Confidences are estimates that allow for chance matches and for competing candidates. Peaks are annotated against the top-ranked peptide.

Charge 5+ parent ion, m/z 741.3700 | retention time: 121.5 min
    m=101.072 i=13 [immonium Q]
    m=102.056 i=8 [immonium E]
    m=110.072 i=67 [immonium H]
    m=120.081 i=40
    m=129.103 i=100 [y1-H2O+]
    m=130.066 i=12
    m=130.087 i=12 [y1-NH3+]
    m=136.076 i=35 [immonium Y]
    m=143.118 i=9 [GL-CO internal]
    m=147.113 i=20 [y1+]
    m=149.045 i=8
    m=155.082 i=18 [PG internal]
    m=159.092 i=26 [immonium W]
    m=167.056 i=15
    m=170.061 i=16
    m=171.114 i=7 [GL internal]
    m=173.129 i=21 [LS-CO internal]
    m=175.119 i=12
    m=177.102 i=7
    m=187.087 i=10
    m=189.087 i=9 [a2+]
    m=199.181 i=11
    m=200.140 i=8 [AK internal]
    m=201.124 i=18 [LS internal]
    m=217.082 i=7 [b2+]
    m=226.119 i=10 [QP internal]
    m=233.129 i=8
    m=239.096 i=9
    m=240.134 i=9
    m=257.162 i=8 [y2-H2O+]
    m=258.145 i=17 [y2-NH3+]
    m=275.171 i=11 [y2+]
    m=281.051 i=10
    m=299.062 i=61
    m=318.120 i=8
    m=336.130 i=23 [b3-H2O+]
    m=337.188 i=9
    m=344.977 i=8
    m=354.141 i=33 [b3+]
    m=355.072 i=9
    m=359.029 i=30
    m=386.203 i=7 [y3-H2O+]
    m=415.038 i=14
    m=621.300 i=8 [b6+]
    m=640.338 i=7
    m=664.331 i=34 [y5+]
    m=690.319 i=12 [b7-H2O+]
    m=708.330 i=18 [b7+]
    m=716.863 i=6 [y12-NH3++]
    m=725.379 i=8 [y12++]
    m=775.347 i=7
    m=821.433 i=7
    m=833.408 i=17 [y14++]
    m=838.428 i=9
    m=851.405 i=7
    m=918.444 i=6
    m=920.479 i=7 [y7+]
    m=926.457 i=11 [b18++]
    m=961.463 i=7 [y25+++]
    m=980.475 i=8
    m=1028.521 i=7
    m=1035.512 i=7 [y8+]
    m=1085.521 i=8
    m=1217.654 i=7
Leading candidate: SEHPGLSIGDTAKKLGEMWSEQSAKDKQPYEQK (fairly confident, 90%)
Modified residues: none
Formula: C160H252N44O55S
Precursor error: +3.8 ppm
Matched intensity: 62%
Source protein: High mobility group protein B2 (HMGB2, P26583)
Residues: 115-147
Precursor neutral mass: 3701.814 Da

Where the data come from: Taxon: Homo sapiens. Experimental condition: material: peripheral blood mononuclear cells; treatment: inflammatory stimulation plus dexamethasone; extract: nuclear proteins; method: Q Exactive LC-MS/MS. The proteins had been digested by trypsin. Fragmentation = HCD.